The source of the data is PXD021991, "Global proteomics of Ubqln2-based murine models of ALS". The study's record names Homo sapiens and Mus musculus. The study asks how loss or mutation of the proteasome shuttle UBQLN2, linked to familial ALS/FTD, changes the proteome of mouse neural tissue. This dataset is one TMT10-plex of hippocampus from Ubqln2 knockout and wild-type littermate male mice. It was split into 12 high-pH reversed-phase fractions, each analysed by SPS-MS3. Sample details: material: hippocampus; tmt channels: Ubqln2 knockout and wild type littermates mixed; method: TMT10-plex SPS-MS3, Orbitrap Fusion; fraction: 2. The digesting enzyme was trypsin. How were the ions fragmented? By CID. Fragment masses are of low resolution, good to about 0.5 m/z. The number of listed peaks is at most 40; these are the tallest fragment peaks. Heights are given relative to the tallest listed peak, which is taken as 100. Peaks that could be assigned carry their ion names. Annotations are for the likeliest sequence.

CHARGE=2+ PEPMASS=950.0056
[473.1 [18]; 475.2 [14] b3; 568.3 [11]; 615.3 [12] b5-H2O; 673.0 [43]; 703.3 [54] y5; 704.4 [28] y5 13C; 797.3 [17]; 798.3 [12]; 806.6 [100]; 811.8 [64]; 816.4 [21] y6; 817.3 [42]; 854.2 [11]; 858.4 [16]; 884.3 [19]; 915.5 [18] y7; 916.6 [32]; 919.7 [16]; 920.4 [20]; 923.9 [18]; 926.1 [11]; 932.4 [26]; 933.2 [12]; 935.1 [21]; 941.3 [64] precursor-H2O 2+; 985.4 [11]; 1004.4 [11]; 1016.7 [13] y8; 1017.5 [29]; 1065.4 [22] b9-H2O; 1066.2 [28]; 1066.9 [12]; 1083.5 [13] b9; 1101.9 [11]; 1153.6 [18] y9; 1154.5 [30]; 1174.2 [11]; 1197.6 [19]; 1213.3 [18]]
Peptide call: [+42.0106]-MDWGTLHTVIGGVNK[+229.1629] [90%]
Modified residues: acetylation on the N-terminus and a TMT 6/10/11-plex tag on K15; Share of listed intensity explained: 29%; Bonds covered: 6 of 14; Protein match: Gap junction beta-6 protein (Gjb6, P70689); Location: 1-15; Neutral mass: 1897.997 Da; Residues whose order the peaks leave open: M1-W3, G4-L6, G11-K15